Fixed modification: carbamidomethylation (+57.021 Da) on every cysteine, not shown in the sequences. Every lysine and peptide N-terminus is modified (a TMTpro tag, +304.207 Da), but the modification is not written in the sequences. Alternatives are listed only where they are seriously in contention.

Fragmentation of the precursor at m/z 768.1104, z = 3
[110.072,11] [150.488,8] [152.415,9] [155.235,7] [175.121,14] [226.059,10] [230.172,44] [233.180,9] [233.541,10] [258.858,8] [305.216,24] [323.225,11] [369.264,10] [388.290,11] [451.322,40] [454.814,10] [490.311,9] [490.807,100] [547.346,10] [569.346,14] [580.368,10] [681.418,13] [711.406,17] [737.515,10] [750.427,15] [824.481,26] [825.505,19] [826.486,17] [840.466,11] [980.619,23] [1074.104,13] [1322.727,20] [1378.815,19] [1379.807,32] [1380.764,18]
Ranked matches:
  KQDPETNLSTEK [0.99]
Mods: only the fixed ones
Molecular formula: C81[13C]21H171N19[15N]6O33
Calculated monoisotopic mass: 2301.2998 Da
Precursor mass error: +4.2 ppm
Cleavages seen: 6 of 11
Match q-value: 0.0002
From protein: Kinesin-like protein KIF1B (Kif1b, Q60575)
Residues: 229-240
Organism: Mus musculus
Observed mass: 2301.309 Da
Order taken from the database: Q2-D3, P4-N7, L8-S9
Fragment annotation:
[110.072,11][unknown] [150.488,8][unknown] [152.415,9][unknown] [155.235,7][unknown] [175.121,14][unknown] [226.059,10][unknown] [230.172,44][unknown] [233.180,9][unknown] [233.541,10][unknown] [258.858,8][unknown] [305.216,24][tag ion] [323.225,11][unknown] [369.264,10][b1²⁺] [388.290,11][unknown] [451.322,40][y1] [454.814,10][unknown] [490.311,9][unknown] [490.807,100][b3²⁺] [547.346,10][unknown] [569.346,14][unknown] [580.368,10][y2] [681.418,13][y3] [711.406,17][b7²⁺] [737.515,10][b1] [750.427,15][y4-H2O] [824.481,26][unknown] [825.505,19][unknown] [826.486,17][unknown] [840.466,11][unknown] [980.619,23][b3] [1074.104,13][unknown] [1322.727,20][y9] [1378.815,19][unknown] [1379.807,32][unknown] [1380.764,18][unknown]

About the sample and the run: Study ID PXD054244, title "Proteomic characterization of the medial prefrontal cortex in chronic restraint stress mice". The analysed material came from Mus musculus. Conditions of this sample: material: medial prefrontal cortex. The digest was prepared with trypsin. Instrument | Orbitrap Fusion Lumos.